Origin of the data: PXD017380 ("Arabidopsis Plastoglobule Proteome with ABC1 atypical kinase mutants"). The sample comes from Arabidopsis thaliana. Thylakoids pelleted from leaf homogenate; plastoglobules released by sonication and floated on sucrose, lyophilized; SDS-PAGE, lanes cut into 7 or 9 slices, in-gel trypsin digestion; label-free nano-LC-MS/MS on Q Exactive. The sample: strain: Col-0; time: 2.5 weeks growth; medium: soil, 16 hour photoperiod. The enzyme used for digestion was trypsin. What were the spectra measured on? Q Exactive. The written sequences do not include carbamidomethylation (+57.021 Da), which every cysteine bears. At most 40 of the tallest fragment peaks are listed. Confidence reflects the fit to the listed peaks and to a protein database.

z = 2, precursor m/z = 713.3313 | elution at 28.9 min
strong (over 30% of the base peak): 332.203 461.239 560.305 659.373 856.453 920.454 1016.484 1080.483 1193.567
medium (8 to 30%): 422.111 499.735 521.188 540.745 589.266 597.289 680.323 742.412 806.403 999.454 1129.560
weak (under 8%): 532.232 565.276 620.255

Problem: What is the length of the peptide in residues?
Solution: A total of 13 residues.

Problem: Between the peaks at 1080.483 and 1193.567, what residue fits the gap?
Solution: The observed gap, 113.084, agrees with the residue mass of leucine or isoleucine (L/I), 113.084.

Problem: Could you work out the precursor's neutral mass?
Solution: 1424.648 Da, the result of (m/z minus 1.00728) times 2.

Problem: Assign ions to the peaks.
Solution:
* 461.24 = y5
* 560.31 = y6
* 659.37 = y7
* 806.40 = y8
* 920.45 = y9
* 1080.48 = y10
* 540.75 = y10^2
* 1193.57 = y11
* 597.29 = y11^2
* 620.26 = b5
* 742.41 = y8-CH4SO
* 856.45 = y9-CH4SO
* 1016.48 = y10-CH4SO
* 532.23 = y10-NH3^2
* 521.19 = CNM(+15.99)V internal

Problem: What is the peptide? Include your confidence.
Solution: MTLCNM(+15.99)VVEAGGK [confident]

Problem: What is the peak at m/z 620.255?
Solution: m/z 620.255 corresponds to b5, i.e. the first 5 residues (MTLCN), charge 1+.